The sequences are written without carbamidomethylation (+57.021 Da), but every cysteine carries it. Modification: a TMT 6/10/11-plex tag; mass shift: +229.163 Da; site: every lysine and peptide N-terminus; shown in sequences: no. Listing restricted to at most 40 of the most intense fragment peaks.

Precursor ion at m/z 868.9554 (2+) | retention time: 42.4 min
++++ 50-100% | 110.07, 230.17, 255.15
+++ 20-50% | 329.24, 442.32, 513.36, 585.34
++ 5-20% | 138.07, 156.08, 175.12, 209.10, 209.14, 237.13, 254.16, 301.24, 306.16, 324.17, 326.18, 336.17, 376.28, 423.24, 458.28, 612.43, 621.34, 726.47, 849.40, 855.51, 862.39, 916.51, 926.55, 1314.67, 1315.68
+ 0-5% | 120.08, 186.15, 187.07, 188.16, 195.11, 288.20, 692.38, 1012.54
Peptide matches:
#1 VLAVNEAGESDPAHV: 99%
PTMs: only the fixed ones
Monoisotopic mass: 1735.8944 Da
Bonds covered: 10 of 14
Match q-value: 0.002
From protein: Titin (Ttn, A2ASS6)
Residues: 18978-18992
Species: Mus musculus
Observed mass: 1735.896 Da
Peptide ends: one end was not made by the enzyme
Marked peaks:
H immonium: 110.07
int(GE): 187.07
int(AH): 209.10
intact tag: 230.17
y2-H2O: 237.13
y2: 255.15
a1: 301.24
int(PAH): 306.16
y3: 326.18
b1: 329.24
y4: 423.24
b2: 442.32
b3: 513.36
b4: 612.43
b5: 726.47
b6: 855.51
b7: 926.55
b11: 1314.67
b11 13C: 1315.68

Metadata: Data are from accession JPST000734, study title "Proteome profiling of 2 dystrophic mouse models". The sample derives from Mus musculus. Experimental condition: strain: C57BL/6 background; material: tibialis anterior muscle; health: mixed: healthy and Duchenne muscular dystrophy models; time: 80 weeks of age; multiplexed genotypes: wild type, mdx, mdx52 (3 mice each); fraction: IEF fraction 23. Protease used: trypsin. The instrument was Q Exactive, and the fragmentation method was HCD.